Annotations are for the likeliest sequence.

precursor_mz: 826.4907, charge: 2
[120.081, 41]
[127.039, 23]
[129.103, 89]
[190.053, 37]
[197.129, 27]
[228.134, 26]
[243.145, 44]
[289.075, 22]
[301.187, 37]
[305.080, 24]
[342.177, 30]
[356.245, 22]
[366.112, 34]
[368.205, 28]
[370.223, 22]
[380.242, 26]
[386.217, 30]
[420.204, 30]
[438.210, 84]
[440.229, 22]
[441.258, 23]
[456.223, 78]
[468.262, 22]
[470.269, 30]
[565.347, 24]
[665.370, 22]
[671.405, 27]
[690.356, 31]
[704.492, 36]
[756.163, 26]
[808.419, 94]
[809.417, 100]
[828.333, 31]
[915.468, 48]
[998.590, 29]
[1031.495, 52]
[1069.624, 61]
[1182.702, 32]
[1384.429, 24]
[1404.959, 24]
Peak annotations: y1-H2O at 129.10, y11 at 1069.62, y3 at 301.19, y12 at 1182.70, b4 at 342.18, b5 at 470.27, y10 at 998.59, y7 at 671.41, b3 at 228.13, b6-H2O at 565.35
Sequence: AGVNKLADLVGVTLGPK
Estimated confidence: probable, 90%
PTMs: none | Calculated monoisotopic mass: 1650.9669 Da | Precursor mass error: -0.0 ppm | Explained intensity: 25% | Specificity: one end was not made by the enzyme

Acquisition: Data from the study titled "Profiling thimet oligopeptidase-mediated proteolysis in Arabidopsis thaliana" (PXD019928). The sample analysed here came from Arabidopsis thaliana. enzyme=trypsin. Measurements were performed with Q Exactive HF-X as the instrument.